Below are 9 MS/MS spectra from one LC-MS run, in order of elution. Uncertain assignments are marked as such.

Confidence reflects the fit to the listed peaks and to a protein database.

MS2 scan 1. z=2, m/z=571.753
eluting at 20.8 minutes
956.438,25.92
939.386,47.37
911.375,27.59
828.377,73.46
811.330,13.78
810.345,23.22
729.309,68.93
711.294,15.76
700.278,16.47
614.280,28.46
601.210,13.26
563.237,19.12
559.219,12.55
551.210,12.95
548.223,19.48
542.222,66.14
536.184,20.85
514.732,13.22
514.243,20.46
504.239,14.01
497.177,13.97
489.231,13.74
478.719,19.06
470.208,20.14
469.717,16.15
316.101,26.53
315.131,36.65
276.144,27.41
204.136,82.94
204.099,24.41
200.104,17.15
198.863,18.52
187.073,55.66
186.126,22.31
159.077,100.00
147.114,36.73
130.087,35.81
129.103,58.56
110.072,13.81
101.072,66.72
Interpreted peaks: {"y1 +K": 147.114, "y2 +G": 204.136, "y7": 729.309, "y8 +V": 828.377, "y9 +Q": 956.438, "y9(2+)": 478.719, "y10(2+) +A": 514.243, "b2 +DA": 187.073, "b3 +Q": 315.131, "b5 +VD(+21.98)": 551.210, "y1-18": 129.103, "y1-17": 130.087, "y2-18": 186.126, "y7-18": 711.294, "y9-18(2+)": 469.717, "y9-17(2+)": 470.208, "a2": 159.077, "precursor-17(2+)": 563.237, "internal AQ": 200.104, "imm(Q)": 101.072}
Assignment: DAQVDSATEGK plus a sodium ion in place of a proton (+21.982 Da), site not determined
ID confidence: probable, 90%

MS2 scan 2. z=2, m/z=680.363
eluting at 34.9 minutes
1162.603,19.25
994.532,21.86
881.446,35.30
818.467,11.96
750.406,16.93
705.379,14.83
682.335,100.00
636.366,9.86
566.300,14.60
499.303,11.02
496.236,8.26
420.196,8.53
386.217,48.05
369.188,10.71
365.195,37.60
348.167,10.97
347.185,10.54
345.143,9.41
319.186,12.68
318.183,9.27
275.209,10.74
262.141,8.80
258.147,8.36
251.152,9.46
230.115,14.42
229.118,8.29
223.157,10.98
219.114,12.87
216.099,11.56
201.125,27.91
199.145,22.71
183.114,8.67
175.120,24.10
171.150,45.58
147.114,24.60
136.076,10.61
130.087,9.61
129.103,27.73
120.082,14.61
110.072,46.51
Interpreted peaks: {"y1 +R": 175.120, "y3 +PN": 386.217, "y4 +I": 499.303, "y5 +H": 636.366, "y6 +N": 750.406, "y7 +M": 881.446, "y8 +L": 994.532, "y9(2+) +H": 566.300, "b3 +LNH": 365.195, "y3-17": 369.188, "b3-18": 347.185, "b3-17": 348.167, "internal NHLM": 496.236, "imm(H)": 110.072}
Assignment: LNHLMNHIPNR at M+1
ID confidence: secure, 99%
Chemical formula: C58H95N21O15S
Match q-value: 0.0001

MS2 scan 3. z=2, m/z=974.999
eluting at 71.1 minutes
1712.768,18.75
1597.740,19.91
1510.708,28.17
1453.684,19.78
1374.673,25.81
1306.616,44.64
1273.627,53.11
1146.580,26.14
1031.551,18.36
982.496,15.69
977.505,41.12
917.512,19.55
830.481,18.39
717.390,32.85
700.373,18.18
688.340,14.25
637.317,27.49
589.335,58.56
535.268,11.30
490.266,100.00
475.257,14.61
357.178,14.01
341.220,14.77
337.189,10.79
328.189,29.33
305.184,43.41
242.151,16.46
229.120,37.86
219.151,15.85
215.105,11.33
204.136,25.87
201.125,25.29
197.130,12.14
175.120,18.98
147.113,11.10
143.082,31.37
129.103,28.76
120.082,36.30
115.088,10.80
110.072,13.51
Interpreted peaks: {"y1 +R": 175.120, "y7": 982.496, "y10 +PGH": 1273.627, "y10(2+)": 637.317, "y11 +T": 1374.673, "b2 +EV": 229.120, "b3 +V": 328.189, "b4 +F": 475.257, "a2": 201.125, "imm(H)": 110.072, "imm(F)": 120.082}
Assignment: EVVFVTPGHHQENWIR at M+1
ID confidence: probable, 90%
Chemical formula: C89H130N26O24
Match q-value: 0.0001

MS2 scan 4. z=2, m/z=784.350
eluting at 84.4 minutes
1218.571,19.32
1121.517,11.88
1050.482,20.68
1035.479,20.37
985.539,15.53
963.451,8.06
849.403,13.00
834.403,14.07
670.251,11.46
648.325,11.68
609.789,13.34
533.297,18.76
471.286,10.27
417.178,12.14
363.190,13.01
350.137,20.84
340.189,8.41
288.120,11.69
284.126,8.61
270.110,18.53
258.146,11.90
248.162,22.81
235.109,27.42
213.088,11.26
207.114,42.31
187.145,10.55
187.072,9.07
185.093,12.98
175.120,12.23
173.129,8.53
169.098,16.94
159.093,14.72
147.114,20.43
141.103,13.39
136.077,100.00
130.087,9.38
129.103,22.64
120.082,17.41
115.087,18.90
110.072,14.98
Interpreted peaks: nothing assigned
Assignment: no reliable match

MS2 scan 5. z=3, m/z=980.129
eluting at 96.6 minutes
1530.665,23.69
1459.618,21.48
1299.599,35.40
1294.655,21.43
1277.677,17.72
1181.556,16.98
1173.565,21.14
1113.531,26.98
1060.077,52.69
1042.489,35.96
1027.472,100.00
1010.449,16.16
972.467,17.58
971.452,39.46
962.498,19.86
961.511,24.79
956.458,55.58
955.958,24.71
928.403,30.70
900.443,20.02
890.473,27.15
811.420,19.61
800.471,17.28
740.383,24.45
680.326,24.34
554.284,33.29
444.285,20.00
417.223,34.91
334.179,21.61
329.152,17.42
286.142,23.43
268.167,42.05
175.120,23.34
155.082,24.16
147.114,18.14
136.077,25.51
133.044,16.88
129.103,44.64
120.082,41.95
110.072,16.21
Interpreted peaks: {"y1 +K": 147.114, "y10": 1113.531, "y12 +GE": 1299.599, "y1-18": 129.103, "imm(F)": 120.082, "imm(C(cam))": 133.044}
Assignment: VEAGDFTNSEILVMMGENGTGKTTFC(+57.02)K at M+2
ID confidence: uncertain, 60%

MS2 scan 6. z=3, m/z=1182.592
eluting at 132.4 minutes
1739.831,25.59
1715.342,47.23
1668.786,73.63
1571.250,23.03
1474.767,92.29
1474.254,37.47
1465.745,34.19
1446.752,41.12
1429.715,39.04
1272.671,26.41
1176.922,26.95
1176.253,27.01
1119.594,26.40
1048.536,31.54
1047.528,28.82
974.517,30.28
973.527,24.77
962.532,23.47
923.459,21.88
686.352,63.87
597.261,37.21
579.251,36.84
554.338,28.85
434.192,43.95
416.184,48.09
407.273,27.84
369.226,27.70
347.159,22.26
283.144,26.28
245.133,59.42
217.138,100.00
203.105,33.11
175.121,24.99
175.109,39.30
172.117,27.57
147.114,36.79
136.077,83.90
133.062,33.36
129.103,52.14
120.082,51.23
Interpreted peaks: {"y1 +K": 147.114, "y26(2+)": 1474.254, "b2 +MI": 245.133, "y1-18": 129.103, "y26-17(2+)": 1465.745, "a2": 217.138, "imm(Y)": 136.077, "y26(2+)+i": 1474.767}
Assignment: MIYTSGVISDITREETLEELQDNKLTVMADK at M+3
ID confidence: outside chance, 35%
Not ruled out: MIYTSGVISDITREETLEELQDN(+0.98)KLTVMADK at M+2 (outside chance, 20%)

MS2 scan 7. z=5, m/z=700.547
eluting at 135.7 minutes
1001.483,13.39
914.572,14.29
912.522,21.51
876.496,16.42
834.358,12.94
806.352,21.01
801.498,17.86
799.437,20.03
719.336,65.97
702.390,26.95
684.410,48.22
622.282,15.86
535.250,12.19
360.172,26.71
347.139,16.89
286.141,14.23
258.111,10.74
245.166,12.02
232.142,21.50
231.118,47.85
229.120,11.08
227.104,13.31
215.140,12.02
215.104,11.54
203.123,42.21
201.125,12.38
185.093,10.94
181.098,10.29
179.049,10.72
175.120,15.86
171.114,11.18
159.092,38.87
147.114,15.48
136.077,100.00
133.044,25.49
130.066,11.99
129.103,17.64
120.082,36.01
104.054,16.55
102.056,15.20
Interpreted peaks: {"y1 +R": 175.120, "y2 +G": 232.142, "y5 +TSD": 535.250, "y6 +S": 622.282, "y7 +P": 719.336, "y7(2+)": 360.172, "y8 +D": 834.358, "b2 +MV": 231.118, "a2": 203.123, "internal GL": 171.114, "internal PS": 185.093, "internal LD-28": 201.125, "internal PE": 227.104, "internal LD": 229.120, "internal PST": 286.141, "imm(E)": 102.056, "imm(M)": 104.054, "imm(C(cam))": 133.044, "imm(Y)": 136.077}
Assignment: MVVPSSGVHVVLPEYYC(+57.02)PTTYGLLDPSTSDGR at M+2
ID confidence: uncertain, 60%

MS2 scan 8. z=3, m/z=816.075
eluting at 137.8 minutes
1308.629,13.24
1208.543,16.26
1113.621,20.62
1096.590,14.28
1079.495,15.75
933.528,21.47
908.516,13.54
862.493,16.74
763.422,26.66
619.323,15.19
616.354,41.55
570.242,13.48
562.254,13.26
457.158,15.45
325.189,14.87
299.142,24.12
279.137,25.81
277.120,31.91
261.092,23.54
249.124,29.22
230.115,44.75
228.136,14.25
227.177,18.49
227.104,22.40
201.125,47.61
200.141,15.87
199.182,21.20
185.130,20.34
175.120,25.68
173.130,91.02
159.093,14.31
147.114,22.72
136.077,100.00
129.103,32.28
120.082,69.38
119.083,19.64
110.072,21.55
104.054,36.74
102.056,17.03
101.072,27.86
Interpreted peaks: {"y1 +R": 175.120, "y9": 1079.495, "y10 +E": 1208.543, "b2 +LA": 185.130, "b4-18": 325.189, "internal AAS": 230.115, "internal PDDE": 457.158, "internal PDDEI": 570.242, "imm(E)": 102.056, "imm(M)": 104.054, "imm(H)": 110.072, "imm(Y)": 136.077}
Assignment: LAASLPDDEIIVEGYSEMVTHR at M+1
ID confidence: uncertain, 60%

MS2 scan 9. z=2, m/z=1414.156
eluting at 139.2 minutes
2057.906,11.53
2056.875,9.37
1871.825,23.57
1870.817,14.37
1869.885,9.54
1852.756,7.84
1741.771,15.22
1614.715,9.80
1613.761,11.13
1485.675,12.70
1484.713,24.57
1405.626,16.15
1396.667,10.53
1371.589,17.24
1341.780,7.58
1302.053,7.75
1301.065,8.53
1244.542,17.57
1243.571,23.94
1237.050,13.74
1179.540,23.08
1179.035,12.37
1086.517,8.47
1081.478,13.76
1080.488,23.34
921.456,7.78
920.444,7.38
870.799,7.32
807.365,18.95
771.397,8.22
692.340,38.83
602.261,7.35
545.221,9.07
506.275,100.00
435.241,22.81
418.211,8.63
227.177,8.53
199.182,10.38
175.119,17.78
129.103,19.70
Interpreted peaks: {"y1 +R": 175.119, "y3 +PY": 435.241, "y4 +A": 506.275, "y6 +AD": 692.340, "y7 +D": 807.365, "y8 +I": 920.444, "y9 +C(+57.02)": 1080.488, "y11 +QY": 1371.589, "y12 +L": 1484.713, "y14 +QE": 1741.771, "y15 +E": 1870.817, "y16 +W": 2056.875, "y19(2+) +GDK": 1179.035, "y21(2+) +EN(+0.98)": 1301.065, "b2 +LL": 227.177, "b7": 771.397, "b9 +WE": 1086.517, "y3-17": 418.211, "b21-17(2+)": 1237.050, "a2": 199.182, "precursor-17(2+)": 1405.626, "y19(2+)+i": 1179.540, "y15+i": 1871.825}
Assignment: LLEN(+0.98)GDKWEQELQYC(+57.02)IDADAPYR
ID confidence: probable, 90%
Chemical formula: C124H183N31O43S
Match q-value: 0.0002

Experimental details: Sample source (organism): Candida albicans. Sample details: material: isolated mitochondria; extract: FASP trypsin digest. Proteins were cut into peptides with trypsin. Instrument = LTQ Orbitrap Elite; fragmentation = HCD.